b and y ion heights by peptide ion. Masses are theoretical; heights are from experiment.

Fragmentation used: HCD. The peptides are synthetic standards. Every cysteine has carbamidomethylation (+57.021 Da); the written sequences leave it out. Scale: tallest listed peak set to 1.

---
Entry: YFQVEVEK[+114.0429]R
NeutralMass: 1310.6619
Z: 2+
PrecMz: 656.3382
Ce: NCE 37
peak_list:
  - [175.119, 0.230, "y1"]
  - [311.139, 0.200, "b2"]
  - [417.257, 0.380, "y2"]
  - [439.198, 0.140, "b3"]
  - [546.299, 0.240, "y3"]
  - [645.368, 0.460, "y4"]
  - [774.410, 0.960, "y5"]
  - [873.479, 1.000, "y6"]
  - [1001.537, 0.530, "y7"]
  - [1148.606, 0.090, "y8"]

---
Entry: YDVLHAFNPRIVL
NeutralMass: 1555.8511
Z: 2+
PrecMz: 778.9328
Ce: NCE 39
peak_list:
  - [132.102, 0.020, "y1"]
  - [231.170, 0.020, "y2"]
  - [279.098, 1.000, "b2"]
  - [350.177, 0.050, "b6++"]
  - [378.166, 0.320, "b3"]
  - [491.250, 0.020, "b4"]
  - [500.355, 0.020, "y4"]
  - [533.811, 0.170, "y9++"]
  - [597.408, 0.330, "y5"]
  - [607.309, 0.020, "b10++"]
  - [628.309, 0.070, "b5"]
  - [699.346, 0.050, "b6"]
  - [711.451, 0.150, "y6"]
  - [846.414, 0.020, "b7"]
  - [858.520, 0.500, "y7"]
  - [929.557, 0.810, "y8"]
  - [960.457, 0.030, "b8"]
  - [1066.616, 0.540, "y9"]
  - [1179.700, 0.110, "y10"]
  - [1278.768, 0.020, "y11"]
  - [1393.795, 0.010, "y12"]

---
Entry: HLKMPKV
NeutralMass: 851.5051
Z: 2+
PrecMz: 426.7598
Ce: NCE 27
peak_list:
  - [118.086, 0.040, "y1"]
  - [246.181, 0.070, "y2"]
  - [251.150, 0.320, "b2"]
  - [304.173, 0.100, "b5++"]
  - [343.234, 0.270, "y3"]
  - [368.220, 1.000, "b6++"]
  - [379.245, 0.050, "b3"]
  - [474.274, 0.070, "y4"]
  - [510.286, 0.130, "b4"]
  - [602.369, 0.210, "y5"]
  - [607.338, 0.040, "b5"]
  - [715.453, 0.160, "y6"]

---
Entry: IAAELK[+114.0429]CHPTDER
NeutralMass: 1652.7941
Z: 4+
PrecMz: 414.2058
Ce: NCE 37
peak_list:
  - [175.119, 0.200, "y1"]
  - [185.128, 0.100, "b2"]
  - [256.166, 0.020, "b3"]
  - [304.162, 1.000, "y2"]
  - [309.148, 0.140, "y5++"]
  - [377.678, 0.040, "y6++"]
  - [385.208, 0.020, "b4"]
  - [419.188, 0.090, "y3"]
  - [457.693, 0.060, "y7++"]
  - [520.236, 0.160, "y4"]
  - [578.762, 0.050, "y8++"]
  - [617.289, 0.800, "y5"]
  - [635.304, 0.030, "y9++"]
  - [699.825, 0.010, "y10++"]
  - [754.348, 0.210, "y6"]
  - [914.378, 0.190, "y7"]
  - [1156.516, 0.020, "y8"]

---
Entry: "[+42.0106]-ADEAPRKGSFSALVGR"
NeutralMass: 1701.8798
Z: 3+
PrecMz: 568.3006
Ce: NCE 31
peak_list:
  - [175.119, 0.050, "y1"]
  - [222.650, 0.010, "y4++"]
  - [229.082, 0.250, "b2"]
  - [232.140, 0.060, "y2"]
  - [331.209, 0.170, "y3"]
  - [358.124, 0.300, "b3"]
  - [375.219, 0.010, "y7++"]
  - [429.162, 0.050, "b4"]
  - [434.220, 0.010, "b8++"]
  - [444.293, 0.210, "y4"]
  - [477.736, 0.020, "b9++"]
  - [511.293, 0.020, "y10++"]
  - [515.330, 0.230, "y5"]
  - [589.344, 0.040, "y11++"]
  - [602.362, 0.290, "y6"]
  - [630.304, 0.020, "b12++"]
  - [637.870, 1.000, "y12++"]
  - [673.389, 0.710, "y13++"]
  - [737.910, 0.330, "y14++"]
  - [749.430, 0.060, "y7"]
  - [795.423, 0.510, "y15++"]
  - [810.410, 0.010, "b7"]
  - [836.462, 0.030, "y8"]
  - [867.432, 0.010, "b8"]
  - [893.484, 0.030, "y9"]
  - [954.464, 0.010, "b9"]
  - [1021.579, 0.020, "y10"]

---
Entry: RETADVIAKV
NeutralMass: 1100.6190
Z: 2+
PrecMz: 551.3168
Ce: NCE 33
peak_list:
  - [118.086, 0.010, "y1"]
  - [246.181, 0.360, "y2"]
  - [317.218, 0.150, "y3"]
  - [336.669, 0.030, "b6++"]
  - [393.211, 0.030, "b7++"]
  - [428.730, 0.010, "b8++"]
  - [430.302, 0.020, "y4"]
  - [458.236, 0.010, "b4"]
  - [529.371, 0.030, "y5"]
  - [573.263, 0.470, "b5"]
  - [672.331, 0.770, "b6"]
  - [785.415, 0.790, "b7"]
  - [856.452, 1.000, "b8"]
  - [984.547, 0.030, "b9"]

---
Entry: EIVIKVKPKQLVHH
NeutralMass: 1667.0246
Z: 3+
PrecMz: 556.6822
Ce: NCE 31
peak_list:
  - [156.077, 1.000, "y1"]
  - [243.134, 0.440, "b2"]
  - [293.136, 0.110, "y2"]
  - [342.202, 0.220, "b3"]
  - [381.224, 0.020, "y6++"]
  - [392.204, 0.040, "y3"]
  - [429.751, 0.130, "y7++"]
  - [455.286, 0.040, "b4"]
  - [493.798, 0.120, "y8++"]
  - [518.350, 0.040, "b9++"]
  - [543.333, 0.210, "y9++"]
  - [607.380, 0.590, "y10++"]
  - [633.347, 0.080, "y5"]
  - [663.922, 0.620, "y11++"]
  - [682.450, 0.070, "b6"]
  - [688.455, 0.030, "b12++"]
  - [713.456, 0.780, "y12++"]
  - [756.985, 0.370, "b13++"]
  - [769.998, 0.020, "y13++"]
  - [858.494, 0.210, "y7"]
  - [986.589, 0.060, "y8"]
  - [1085.658, 0.030, "y9"]

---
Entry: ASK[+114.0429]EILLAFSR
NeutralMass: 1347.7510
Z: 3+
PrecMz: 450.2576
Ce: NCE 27
peak_list:
  - [159.076, 0.010, "b2"]
  - [175.119, 0.050, "y1"]
  - [205.113, 0.020, "y3++"]
  - [240.632, 0.020, "y4++"]
  - [262.151, 0.090, "y2"]
  - [297.174, 0.050, "y5++"]
  - [322.174, 0.020, "b5++"]
  - [378.716, 0.030, "b6++"]
  - [401.214, 0.020, "b3"]
  - [409.219, 0.460, "y3"]
  - [435.258, 0.020, "b7++"]
  - [480.257, 1.000, "y4"]
  - [530.257, 0.080, "b4"]
  - [544.311, 0.010, "b9++"]
  - [593.341, 0.700, "y5"]
  - [595.848, 0.010, "y9++"]
  - [643.341, 0.370, "b5"]
  - [706.425, 0.110, "y6"]
  - [756.425, 0.400, "b6"]
  - [819.509, 0.010, "y7"]
  - [869.509, 0.050, "b7"]
  - [940.546, 0.010, "b8"]

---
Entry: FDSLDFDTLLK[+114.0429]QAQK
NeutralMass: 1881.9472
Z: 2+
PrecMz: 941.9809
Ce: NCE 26
peak_list:
  - [147.113, 0.170, "y1"]
  - [263.103, 0.250, "b2"]
  - [275.171, 0.220, "y2"]
  - [346.208, 0.340, "y3"]
  - [350.135, 0.410, "b3"]
  - [463.219, 0.150, "b4"]
  - [474.267, 0.620, "y4"]
  - [578.246, 0.480, "b5"]
  - [705.351, 0.070, "b11++"]
  - [710.875, 0.130, "y11++"]
  - [716.405, 0.910, "y5"]
  - [725.314, 0.160, "b6"]
  - [767.417, 0.170, "y12++"]
  - [810.933, 0.540, "y13++"]
  - [829.489, 0.920, "y6"]
  - [840.341, 0.250, "b7"]
  - [868.447, 0.150, "y14++"]
  - [868.928, 0.130, "b14++"]
  - [1043.621, 0.670, "y8"]
  - [1054.473, 0.300, "b9"]
  - [1158.648, 1.000, "y9"]
  - [1167.557, 0.200, "b10"]
  - [1305.716, 0.720, "y10"]
  - [1409.695, 0.270, "b11"]
  - [1420.743, 0.700, "y11"]
  - [1537.753, 0.120, "b12"]
  - [1608.790, 0.070, "b13"]
  - [1736.849, 0.060, "b14"]

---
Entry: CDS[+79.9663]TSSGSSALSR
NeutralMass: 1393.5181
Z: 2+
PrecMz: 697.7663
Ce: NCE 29
peak_list:
  - [175.119, 0.110, "y1"]
  - [262.151, 0.250, "y2"]
  - [276.065, 0.470, "b2"]
  - [375.235, 0.160, "y3"]
  - [443.063, 0.130, "b3"]
  - [446.272, 0.100, "y4"]
  - [533.304, 0.220, "y5"]
  - [620.336, 0.170, "y6"]
  - [677.358, 0.710, "y7"]
  - [764.390, 0.890, "y8"]
  - [851.422, 1.000, "y9"]
  - [952.469, 0.360, "y10"]
  - [1119.468, 0.170, "y11"]

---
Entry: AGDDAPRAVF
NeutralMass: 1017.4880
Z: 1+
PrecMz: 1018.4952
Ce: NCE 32
peak_list:
  - [244.093, 0.010, "b3"]
  - [359.120, 0.040, "b4"]
  - [430.157, 0.050, "b5"]
  - [492.293, 0.030, "y4"]
  - [589.346, 0.190, "y5"]
  - [660.383, 1.000, "y6"]
  - [683.311, 0.090, "b7"]
  - [754.348, 0.050, "b8"]
  - [775.410, 0.410, "y7"]
  - [853.416, 0.060, "b9"]
  - [890.437, 0.020, "y8"]

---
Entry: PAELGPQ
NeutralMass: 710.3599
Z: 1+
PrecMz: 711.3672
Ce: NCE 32
peak_list:
  - [147.076, 0.070, "y1"]
  - [169.097, 0.240, "b2"]
  - [244.129, 1.000, "y2"]
  - [298.140, 0.870, "b3"]
  - [301.151, 0.640, "y3"]
  - [411.224, 0.370, "b4"]
  - [414.235, 0.250, "y4"]
  - [468.245, 0.180, "b5"]
  - [543.277, 0.040, "y5"]
  - [565.298, 0.040, "b6"]

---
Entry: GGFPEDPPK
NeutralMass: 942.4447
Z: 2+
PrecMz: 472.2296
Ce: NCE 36
peak_list:
  - [115.050, 0.010, "b2"]
  - [147.113, 0.050, "y1"]
  - [244.166, 0.230, "y2"]
  - [262.119, 0.010, "b3"]
  - [341.218, 1.000, "y3"]
  - [341.674, 0.060, "y6++"]
  - [456.245, 0.050, "y4"]
  - [585.288, 0.030, "y5"]
  - [682.341, 0.210, "y6"]